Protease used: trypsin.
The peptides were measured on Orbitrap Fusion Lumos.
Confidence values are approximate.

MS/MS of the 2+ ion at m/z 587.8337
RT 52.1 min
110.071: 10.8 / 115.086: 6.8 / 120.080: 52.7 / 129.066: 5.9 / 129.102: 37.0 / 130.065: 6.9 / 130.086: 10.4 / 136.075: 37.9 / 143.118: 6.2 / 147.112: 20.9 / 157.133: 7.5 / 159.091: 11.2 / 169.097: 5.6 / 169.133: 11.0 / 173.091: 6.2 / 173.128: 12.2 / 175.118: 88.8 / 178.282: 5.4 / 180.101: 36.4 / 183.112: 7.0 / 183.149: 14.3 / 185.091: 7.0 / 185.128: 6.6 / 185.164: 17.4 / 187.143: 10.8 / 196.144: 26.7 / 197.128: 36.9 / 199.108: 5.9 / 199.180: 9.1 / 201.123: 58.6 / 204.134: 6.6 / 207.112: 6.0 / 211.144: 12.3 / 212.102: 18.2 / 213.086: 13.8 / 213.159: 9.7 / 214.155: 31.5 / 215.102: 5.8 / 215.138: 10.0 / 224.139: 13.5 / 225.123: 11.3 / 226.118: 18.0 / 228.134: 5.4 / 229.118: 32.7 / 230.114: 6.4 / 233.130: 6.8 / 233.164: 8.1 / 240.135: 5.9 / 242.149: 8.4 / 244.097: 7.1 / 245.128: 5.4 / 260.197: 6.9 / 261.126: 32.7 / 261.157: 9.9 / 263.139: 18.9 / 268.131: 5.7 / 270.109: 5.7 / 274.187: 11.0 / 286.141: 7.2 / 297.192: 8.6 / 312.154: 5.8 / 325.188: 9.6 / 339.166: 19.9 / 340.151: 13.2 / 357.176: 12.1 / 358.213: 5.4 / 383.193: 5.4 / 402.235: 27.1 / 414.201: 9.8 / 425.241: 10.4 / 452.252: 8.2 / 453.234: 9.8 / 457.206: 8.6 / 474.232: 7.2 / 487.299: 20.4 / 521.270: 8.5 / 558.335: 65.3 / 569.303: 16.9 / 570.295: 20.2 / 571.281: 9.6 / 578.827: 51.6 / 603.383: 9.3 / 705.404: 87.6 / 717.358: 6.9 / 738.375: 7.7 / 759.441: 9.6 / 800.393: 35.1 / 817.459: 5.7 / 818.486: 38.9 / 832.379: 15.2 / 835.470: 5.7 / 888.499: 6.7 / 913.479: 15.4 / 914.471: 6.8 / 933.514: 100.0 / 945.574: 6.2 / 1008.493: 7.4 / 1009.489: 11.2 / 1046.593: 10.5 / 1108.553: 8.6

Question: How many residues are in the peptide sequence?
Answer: 10 amino acid residues.

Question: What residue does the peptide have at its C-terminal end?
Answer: R = arginine.

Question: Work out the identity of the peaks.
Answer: 175.118 [y1 +R]; 274.187 [y2 +V]; 487.299 [y4 +NV]; 558.335 [y5 +A]; 705.404 [y6 +F]; 818.486 [y7 +L]; 933.514 [y8 +D]; 1046.593 [y9 +L]; 242.149 [b2 +QL]; 357.176 [b3 +D]; 224.139 [b2-H2O]; 225.123 [b2-NH3]; 339.166 [b3-H2O]; 340.151 [b3-NH3]; 452.252 [b4-H2O]; 453.234 [b4-NH3]; 214.155 [a2]; 578.827 [p-H2O++]; 120.080 [imm. F]

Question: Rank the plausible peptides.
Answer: QLDLFANVVR
Chance of being right: 0.99
Runners-up: n/a

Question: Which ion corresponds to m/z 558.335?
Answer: The signal at m/z 558.335 corresponds to y5, namely the last 5 residues (ANVVR), charge 1+.

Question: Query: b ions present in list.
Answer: b2 and b3.

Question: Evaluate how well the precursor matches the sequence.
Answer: With a calculated m/z of 587.8326, the error comes to +1.9 ppm.

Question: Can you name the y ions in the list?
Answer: y1, y2, y4, y5, y6, y7, y8 and y9.